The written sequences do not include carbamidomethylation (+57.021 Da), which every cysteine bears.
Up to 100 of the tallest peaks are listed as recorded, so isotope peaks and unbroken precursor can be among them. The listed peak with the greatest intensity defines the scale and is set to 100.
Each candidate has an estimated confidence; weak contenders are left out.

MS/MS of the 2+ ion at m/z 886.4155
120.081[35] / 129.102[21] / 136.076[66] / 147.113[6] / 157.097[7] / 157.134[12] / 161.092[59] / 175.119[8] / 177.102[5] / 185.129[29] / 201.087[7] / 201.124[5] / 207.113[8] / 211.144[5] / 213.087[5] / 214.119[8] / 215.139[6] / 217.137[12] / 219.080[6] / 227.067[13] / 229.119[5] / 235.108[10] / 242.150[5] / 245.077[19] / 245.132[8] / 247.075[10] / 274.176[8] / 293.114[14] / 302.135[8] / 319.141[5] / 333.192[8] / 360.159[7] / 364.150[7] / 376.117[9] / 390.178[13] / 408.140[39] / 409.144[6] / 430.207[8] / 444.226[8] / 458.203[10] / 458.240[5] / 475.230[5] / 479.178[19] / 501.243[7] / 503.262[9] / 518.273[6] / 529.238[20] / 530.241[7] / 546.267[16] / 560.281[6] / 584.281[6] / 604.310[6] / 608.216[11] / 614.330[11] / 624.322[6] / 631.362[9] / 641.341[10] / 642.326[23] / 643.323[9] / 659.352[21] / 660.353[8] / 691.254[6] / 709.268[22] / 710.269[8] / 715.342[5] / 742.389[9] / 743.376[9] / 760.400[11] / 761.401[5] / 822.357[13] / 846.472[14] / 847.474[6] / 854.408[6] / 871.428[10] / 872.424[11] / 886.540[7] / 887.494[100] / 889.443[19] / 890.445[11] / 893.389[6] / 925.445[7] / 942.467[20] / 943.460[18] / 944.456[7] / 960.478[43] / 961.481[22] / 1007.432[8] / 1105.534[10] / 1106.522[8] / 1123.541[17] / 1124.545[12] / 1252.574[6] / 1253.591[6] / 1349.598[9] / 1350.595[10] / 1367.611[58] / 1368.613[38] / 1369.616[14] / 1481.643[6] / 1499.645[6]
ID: GVGFNALTEAYEDMIAA
ID confidence: 99%
Mods: none; Backbone bonds with an ion: 13 of 16; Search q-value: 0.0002; Measured neutral mass: 1770.816 Da
Fragment annotation:
mz,ion
136.076,imm(Y)
161.092,y2
1367.611,b13
960.478,b10
408.140,internal YED
1368.613,b13 isotope
120.081,imm(F)
185.129,internal AL
642.326,b7-NH3
961.481,b10 isotope
659.352,b7
129.102,a2
529.238,b6-NH3
942.467,b10-H2O
479.178,internal AYED
245.077,internal ED
889.443,b9
1123.541,b11
546.267,b6
293.114,internal YE
1369.616,b13 2nd isotope
227.067,internal ED-H2O
390.178,internal GFNA
217.137,internal MI-CO
1124.545,b11 isotope
157.134,internal AL-CO
760.400,b8
890.445,b9 isotope
247.075,internal DM
1105.534,b11-H2O
641.341,b7-H2O
871.428,b9-H2O
235.108,internal AY
1350.595,b13-NH3
458.203,b5-NH3
743.376,b8-NH3
742.389,b8-H2O
1349.598,b13-H2O
643.323,b7-NH3 isotope
376.117,internal EDM
274.176,y3
1106.522,b11-NH3
214.119,b3
207.113,internal AY-CO
245.132,internal MI
660.353,b7 isotope
302.135,internal TEA
157.097,b2
360.159,internal DMI
364.150,internal EAY
201.087,internal EA
530.241,b6-NH3 isotope
219.080,internal DM-CO
215.139,internal LT
1252.574,b12
409.144,internal YED isotope
518.273,a6
761.401,b8 isotope
319.141,internal GFN
475.230,b5

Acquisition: The proteins underwent trypsin digestion. Setup: Orbitrap Exploris 480, HCD.